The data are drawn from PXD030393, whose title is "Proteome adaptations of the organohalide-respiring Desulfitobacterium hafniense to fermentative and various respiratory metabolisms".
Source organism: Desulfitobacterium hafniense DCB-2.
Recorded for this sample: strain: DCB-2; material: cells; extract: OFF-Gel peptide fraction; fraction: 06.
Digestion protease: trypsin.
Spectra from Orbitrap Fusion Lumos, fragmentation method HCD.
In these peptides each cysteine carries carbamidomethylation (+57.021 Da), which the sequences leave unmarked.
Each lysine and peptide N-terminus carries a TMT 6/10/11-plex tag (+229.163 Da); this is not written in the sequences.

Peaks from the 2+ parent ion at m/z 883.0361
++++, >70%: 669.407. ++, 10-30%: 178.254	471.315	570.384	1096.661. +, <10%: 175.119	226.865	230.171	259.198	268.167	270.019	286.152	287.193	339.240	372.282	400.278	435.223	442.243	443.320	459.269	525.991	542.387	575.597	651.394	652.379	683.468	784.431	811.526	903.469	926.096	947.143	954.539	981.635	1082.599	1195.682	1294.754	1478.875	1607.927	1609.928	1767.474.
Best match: GLAVIQGLDPLGVGAR
Confidence in the match: 0.99
PTMs: only the fixed ones
Calculated monoisotopic mass: 1764.0461 Da
Mass error: +6.6 ppm
Explained intensity: 84%
Bonds covered: 10 of 15
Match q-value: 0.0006
Source protein: RNA polymerase, sigma 54 subunit, RpoN (Dhaf_4719, B8FXW3)
Precursor neutral mass: 1764.058 Da
Stretches of unproven order: G7-L8, P10-L11, G12-A15
Peak annotations:
175.119 → y1
230.171 → tag ion
259.198 → a1
268.167 → int PLG
286.152 → y3-NH3
287.193 → b1
372.282 → a2
400.278 → b2
442.243 → y5-NH3
443.320 → a3
459.269 → y5
471.315 → b3
542.387 → a4
570.384 → b4
652.379 → y7-NH3
669.407 → y7
683.468 → b5
784.431 → y8
811.526 → b6
954.539 → y10
981.635 → b8
1082.599 → y11
1096.661 → b9
1195.682 → y12
1294.754 → y13
1478.875 → y15